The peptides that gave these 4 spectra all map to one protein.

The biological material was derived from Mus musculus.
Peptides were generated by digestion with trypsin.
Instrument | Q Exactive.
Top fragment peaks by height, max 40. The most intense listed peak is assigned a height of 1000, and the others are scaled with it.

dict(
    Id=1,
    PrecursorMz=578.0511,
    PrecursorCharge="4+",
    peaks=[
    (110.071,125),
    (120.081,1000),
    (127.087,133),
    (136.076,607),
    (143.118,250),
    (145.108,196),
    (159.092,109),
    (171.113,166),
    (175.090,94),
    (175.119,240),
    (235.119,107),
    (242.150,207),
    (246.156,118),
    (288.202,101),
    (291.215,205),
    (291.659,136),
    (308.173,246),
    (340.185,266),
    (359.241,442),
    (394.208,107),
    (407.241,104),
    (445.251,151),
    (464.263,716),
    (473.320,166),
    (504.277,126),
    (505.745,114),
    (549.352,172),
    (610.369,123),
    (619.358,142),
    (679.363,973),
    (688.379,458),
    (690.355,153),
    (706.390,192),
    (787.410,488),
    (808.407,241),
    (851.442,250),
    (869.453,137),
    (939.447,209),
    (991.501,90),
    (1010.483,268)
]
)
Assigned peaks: 175.119 -> y1 | 445.251 -> y4 | 291.659 -> y5(2+) | 679.363 -> y6 | 340.185 -> y6(2+) | 808.407 -> y7 | 939.447 -> y8 | 1010.483 -> y9 | 505.745 -> y9(2+) | 246.156 -> b1 | 359.241 -> b2 | 619.358 -> b4 | 706.390 -> b5 | 869.453 -> b6 | 688.379 -> b5-H2O | 851.442 -> b6-H2O | 143.118 -> int LG-CO | 171.113 -> int LG | 235.119 -> int PH | 242.150 -> int GIA | 110.071 -> imm H | 120.081 -> imm F | 136.076 -> imm Y | 145.108 -> tag ion
Rank 1: (itraq4)-TLPYSYFLGIAMEPHQAAR
Match confidence: 99%
Lower-ranked matches: none

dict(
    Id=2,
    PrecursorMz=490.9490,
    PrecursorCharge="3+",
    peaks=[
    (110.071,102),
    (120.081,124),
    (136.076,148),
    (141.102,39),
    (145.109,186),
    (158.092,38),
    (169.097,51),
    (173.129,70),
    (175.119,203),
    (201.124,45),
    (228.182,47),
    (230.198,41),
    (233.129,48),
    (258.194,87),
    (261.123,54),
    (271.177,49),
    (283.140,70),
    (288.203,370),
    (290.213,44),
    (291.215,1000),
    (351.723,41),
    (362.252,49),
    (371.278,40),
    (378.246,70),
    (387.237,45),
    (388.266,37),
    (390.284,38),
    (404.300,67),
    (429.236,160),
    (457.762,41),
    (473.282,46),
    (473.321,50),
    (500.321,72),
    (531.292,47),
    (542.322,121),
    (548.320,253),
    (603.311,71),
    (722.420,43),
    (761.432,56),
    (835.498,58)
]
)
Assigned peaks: 175.119 -> y1 | 288.203 -> y2 | 548.320 -> y4 | 761.432 -> y6 | 429.236 -> b2 | 542.322 -> b3 | 158.092 -> y1-NH3 | 271.177 -> y2-NH3 | 531.292 -> y4-NH3 | 283.140 -> int PAN | 110.071 -> imm H | 120.081 -> imm F | 136.076 -> imm Y | 145.109 -> tag ion
Rank 1: (itraq4)-FHIPANVPYIR
Match confidence: 99%
Lower-ranked matches: none

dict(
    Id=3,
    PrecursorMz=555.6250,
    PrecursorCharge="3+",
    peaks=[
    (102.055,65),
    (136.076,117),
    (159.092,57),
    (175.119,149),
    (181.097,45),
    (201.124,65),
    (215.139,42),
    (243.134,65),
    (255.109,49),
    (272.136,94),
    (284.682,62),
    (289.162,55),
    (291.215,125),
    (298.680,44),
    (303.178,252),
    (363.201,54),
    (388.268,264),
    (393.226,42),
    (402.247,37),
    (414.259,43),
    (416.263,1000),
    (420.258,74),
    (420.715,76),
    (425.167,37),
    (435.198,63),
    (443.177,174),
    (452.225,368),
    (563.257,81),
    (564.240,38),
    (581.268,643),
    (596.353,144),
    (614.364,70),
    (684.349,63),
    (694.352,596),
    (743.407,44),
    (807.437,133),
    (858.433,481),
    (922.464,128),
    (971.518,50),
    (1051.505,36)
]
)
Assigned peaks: 175.119 -> y1 | 289.162 -> y2 | 452.225 -> y3 | 581.268 -> y4 | 694.352 -> y5 | 807.437 -> y6 | 922.464 -> y7 | 1051.505 -> y8 | 303.178 -> b2 | 416.263 -> b3 | 614.364 -> b5 | 743.407 -> b6 | 858.433 -> b7 | 971.518 -> b8 | 272.136 -> y2-NH3 | 435.198 -> y3-NH3 | 563.257 -> y4-H2O | 564.240 -> y4-NH3 | 596.353 -> b5-H2O | 388.268 -> a3 | 215.139 -> int LE-CO | 243.134 -> int LE | 443.177 -> int PTED | 102.055 -> imm E | 136.076 -> imm Y
Rank 1: (itraq4)-SALPTEDLLEYNR
Match confidence: 99%
Lower-ranked matches: none

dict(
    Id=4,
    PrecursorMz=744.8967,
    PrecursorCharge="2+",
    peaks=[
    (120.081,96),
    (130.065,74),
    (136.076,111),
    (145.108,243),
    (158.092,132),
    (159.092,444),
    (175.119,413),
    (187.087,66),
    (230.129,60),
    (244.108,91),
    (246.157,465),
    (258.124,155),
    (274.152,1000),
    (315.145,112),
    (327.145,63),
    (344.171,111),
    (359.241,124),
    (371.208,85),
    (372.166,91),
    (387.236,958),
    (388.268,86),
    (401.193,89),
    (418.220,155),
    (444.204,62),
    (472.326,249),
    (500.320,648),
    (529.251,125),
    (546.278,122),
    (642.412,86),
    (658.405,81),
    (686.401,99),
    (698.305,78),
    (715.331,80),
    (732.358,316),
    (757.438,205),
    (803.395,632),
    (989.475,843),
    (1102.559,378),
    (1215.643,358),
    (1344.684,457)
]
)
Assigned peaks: 175.119 -> y1 | 418.220 -> y3 | 546.278 -> y4 | 732.358 -> y5 | 803.395 -> y6 | 989.475 -> y7 | 1102.559 -> y8 | 1215.643 -> y9 | 274.152 -> b1 | 387.236 -> b2 | 500.320 -> b3 | 686.401 -> b4 | 757.438 -> b5 | 158.092 -> y1-NH3 | 344.171 -> y2-NH3 | 401.193 -> y3-NH3 | 529.251 -> y4-NH3 | 715.331 -> y5-NH3 | 246.157 -> a1 | 359.241 -> a2 | 472.326 -> a3 | 658.405 -> a4 | 230.129 -> int WA-CO | 244.108 -> int GW | 258.124 -> int WA | 315.145 -> int WQ | 371.208 -> int LWA | 372.166 -> int WQG | 444.204 -> int WAW | 159.092 -> imm W | 145.108 -> tag ion
Rank 1: (itraq4)-ELLWAWQGWR
Match confidence: 99%
Lower-ranked matches: none

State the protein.
Angiotensin-converting enzyme-like protein Ace3 (Ace3, D0G895).

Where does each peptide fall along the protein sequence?
SALPTEDLLEYNR (119-131), ELLWAWQGWR (171-180), FHIPANVPYIR (506-516), TLPYSYFLGIAMEPHQAAR (679-697).

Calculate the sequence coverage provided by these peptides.
53 of 737 residues (7%).